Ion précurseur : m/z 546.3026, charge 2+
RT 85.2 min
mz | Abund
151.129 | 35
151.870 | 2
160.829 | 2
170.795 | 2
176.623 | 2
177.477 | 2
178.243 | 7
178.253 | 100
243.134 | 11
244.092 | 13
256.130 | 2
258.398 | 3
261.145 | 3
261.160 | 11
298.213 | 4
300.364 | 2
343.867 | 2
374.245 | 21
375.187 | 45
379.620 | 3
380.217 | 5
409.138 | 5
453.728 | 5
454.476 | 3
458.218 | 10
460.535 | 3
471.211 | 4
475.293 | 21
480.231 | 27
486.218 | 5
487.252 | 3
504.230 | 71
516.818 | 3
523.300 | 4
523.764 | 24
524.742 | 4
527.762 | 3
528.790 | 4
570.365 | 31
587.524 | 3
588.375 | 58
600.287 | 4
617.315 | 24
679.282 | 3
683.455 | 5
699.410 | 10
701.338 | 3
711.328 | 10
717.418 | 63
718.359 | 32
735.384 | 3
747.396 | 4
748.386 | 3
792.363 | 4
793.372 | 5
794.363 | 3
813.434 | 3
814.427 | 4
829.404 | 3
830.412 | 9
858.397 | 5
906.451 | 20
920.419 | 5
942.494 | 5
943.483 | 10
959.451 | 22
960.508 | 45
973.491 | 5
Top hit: FLLTIENEL, near certain, 99%
Explained intensity: 56% | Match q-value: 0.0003 | Protein: Kinesin-like protein KIF20B (KIF20B, Q96Q89) | Measured neutral mass: 1090.591 Da | Stretches of unproven order: F1-L2
Labelled peaks:
  243.134 y2-18
  244.092 int(EN)
  261.145 y2
  261.160 b2
  374.245 b3
  375.187 y3
  475.293 b4
  486.218 y4-18
  504.230 y4
  570.365 b5-18
  588.375 b5
  600.287 y5-17
  617.315 y5
  699.410 b6-18
  701.338 y6-17
  717.418 b6
  718.359 y6
  814.427 b7-17
  942.494 b8-18
  943.483 b8-17
  960.508 b8

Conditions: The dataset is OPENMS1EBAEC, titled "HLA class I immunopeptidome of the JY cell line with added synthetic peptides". Species sampled: Homo sapiens. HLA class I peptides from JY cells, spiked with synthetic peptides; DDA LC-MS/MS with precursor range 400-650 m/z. Which protease was used? None; the peptides were measured undigested. Ions fragmented via CID.